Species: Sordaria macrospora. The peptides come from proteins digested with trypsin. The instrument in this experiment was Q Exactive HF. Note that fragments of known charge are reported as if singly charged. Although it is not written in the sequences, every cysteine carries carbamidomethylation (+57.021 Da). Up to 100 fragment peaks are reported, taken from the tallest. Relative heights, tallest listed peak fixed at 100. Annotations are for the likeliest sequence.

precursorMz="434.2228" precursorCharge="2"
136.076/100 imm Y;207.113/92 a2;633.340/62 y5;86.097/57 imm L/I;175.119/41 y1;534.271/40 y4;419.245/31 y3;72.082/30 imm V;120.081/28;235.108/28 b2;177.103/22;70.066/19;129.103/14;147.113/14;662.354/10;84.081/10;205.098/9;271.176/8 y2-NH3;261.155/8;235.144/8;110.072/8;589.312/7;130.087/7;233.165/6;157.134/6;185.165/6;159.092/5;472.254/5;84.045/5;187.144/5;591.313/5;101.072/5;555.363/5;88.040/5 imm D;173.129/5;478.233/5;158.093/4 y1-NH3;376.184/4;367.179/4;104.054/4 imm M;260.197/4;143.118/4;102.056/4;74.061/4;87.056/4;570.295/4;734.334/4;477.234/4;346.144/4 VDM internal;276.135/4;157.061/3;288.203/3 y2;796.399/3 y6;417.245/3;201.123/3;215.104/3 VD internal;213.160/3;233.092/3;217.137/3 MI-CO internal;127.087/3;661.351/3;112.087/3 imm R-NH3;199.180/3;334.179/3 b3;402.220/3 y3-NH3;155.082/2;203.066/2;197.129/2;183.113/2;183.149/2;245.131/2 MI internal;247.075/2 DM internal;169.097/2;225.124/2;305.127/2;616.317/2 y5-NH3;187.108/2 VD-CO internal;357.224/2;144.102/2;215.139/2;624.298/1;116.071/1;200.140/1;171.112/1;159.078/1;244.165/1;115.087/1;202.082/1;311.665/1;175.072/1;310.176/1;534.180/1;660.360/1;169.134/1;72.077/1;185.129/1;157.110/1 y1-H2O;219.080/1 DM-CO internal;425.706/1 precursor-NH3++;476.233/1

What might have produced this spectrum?
AYVDMIR
Posterior probability: 0.99
Other candidates: n/a

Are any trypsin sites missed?
No.

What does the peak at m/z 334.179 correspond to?
m/z 334.179 is assigned as b3, that is, the first 3 residues (AYV), charge 1+.